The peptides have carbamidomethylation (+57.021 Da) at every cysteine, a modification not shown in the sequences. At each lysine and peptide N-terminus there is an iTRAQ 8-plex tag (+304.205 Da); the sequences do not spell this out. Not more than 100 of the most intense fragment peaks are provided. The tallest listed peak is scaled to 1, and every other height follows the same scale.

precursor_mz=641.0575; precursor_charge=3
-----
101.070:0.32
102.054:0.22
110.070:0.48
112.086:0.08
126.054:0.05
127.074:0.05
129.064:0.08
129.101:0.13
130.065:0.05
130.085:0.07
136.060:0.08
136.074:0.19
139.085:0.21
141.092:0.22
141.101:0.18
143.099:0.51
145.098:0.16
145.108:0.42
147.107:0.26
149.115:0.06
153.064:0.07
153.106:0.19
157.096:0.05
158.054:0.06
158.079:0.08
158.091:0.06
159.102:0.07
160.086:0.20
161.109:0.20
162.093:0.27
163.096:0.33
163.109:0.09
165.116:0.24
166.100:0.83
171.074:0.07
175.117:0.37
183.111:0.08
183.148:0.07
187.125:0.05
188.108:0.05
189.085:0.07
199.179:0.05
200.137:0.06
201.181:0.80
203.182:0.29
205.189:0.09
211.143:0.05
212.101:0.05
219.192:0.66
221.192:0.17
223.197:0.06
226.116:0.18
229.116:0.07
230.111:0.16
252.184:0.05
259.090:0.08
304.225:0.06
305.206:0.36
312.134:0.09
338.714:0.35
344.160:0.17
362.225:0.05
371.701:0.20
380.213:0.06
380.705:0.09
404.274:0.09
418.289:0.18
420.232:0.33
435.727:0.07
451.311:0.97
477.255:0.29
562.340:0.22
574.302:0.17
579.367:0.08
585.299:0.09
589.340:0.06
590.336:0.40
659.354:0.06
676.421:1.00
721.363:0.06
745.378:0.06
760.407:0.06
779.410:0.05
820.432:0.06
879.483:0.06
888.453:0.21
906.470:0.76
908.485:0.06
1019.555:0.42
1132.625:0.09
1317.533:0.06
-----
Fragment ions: 451.31 y1+ +K, 579.37 y2+ +Q, 676.42 y3+ +P, 338.71 y3++, 420.23 b1+ +D, 477.26 b2+ +G, 590.34 b3+ +L, 906.47 b6+ +STQ, 1019.56 b7+ +I, 1132.63 b8+ +I, 659.35 b4-H2O+, 760.41 b5-H2O+, 888.45 b6-H2O+, 562.34 a3+, 101.07 Q immonium, 305.21 cleaved tag
Putative IDs:
* DGLSTQIIIPQK - 0.99
Modified residues: only the fixed ones | Molecular formula: C72[13C]14H149N21[15N]2O25 | Monoisotopic mass: 1920.1505 Da | Explained intensity: 34% | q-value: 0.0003 | Protein: Rab GDP dissociation inhibitor (Gdi, Q24349) | Protein positions: 314-325 | Taxon: Drosophila melanogaster | Measured neutral mass: 1920.151 Da

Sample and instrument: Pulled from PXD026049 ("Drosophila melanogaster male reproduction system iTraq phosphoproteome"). This sample is of Drosophila melanogaster origin. Digestion was done with trypsin. Tandem mass spectra were obtained on Q Exactive HF by means of HCD fragmentation.